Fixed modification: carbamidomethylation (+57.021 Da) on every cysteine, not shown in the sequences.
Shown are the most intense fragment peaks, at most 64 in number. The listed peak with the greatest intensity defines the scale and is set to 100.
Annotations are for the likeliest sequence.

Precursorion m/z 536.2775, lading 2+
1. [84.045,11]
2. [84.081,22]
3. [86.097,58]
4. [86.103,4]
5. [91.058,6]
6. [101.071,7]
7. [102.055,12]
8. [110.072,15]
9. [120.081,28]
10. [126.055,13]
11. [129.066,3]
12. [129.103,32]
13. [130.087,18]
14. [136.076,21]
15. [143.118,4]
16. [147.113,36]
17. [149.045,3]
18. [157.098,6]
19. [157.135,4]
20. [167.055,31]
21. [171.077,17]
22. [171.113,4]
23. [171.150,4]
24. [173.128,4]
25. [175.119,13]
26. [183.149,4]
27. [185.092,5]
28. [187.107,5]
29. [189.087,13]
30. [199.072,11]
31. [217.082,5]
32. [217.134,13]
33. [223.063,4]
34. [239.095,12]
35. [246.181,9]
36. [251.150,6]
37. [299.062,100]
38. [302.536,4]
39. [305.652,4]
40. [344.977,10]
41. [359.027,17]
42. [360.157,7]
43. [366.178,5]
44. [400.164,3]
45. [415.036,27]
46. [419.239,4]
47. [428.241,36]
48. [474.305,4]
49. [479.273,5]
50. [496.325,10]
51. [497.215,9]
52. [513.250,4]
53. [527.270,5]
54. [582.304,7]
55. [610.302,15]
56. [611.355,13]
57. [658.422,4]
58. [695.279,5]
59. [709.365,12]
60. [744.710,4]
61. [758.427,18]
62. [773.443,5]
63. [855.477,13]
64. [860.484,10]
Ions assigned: [(147.113, "y1"), (246.181, "y2"), (496.325, "y4"), (611.355, "y5"), (758.427, "y6"), (855.477, "y7"), (428.241, "y7++"), (217.082, "b2"), (129.103, "y1-H2O"), (130.087, "y1-NH3"), (419.239, "y7-H2O++"), (199.072, "b2-H2O"), (695.279, "b6-H2O"), (102.055, "a1"), (189.087, "a2"), (527.270, "prec-H2O++"), (360.157, "internal PFD"), (366.178, "internal DHL"), (400.164, "internal FDH"), (497.215, "internal PFDH"), (513.250, "internal FDHL"), (610.302, "internal PFDHL"), (709.365, "internal PFDHLV"), (84.045, "immonium E-H2O"), (84.081, "immonium K-NH3"), (86.097, "immonium L/I"), (110.072, "immonium H"), (120.081, "immonium F")]
Top candidate: ESPFDHLVK
Probability: 0.99
PTMs: none | Calculated mass: 1070.5397 Da | Precursor mass error: +0.7 ppm | Cleavages seen: 6 of 8 | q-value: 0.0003 | From protein: Alpha-galactosidase (BN1205_058220, B9QIJ3) | Species: Toxoplasma gondii | Precursor neutral mass: 1070.540 Da | Residues the ladder does not order: E1-S2, H6-L7

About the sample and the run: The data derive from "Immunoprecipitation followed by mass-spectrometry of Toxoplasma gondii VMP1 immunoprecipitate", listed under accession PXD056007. The sample derives from Toxoplasma gondii RH. Sample conditions: strain: RH TIR1; material: tachyzoites grown in human foreskin fibroblasts; genotype: VMP1 auxin-inducible degron, HA-tagged; treatment: no auxin (IAA); time: 48 h post-infection; extract: anti-HA immunoprecipitate. The protease used was trypsin. Mass spectrometer: Q Exactive HF. Fragmentation method: HCD.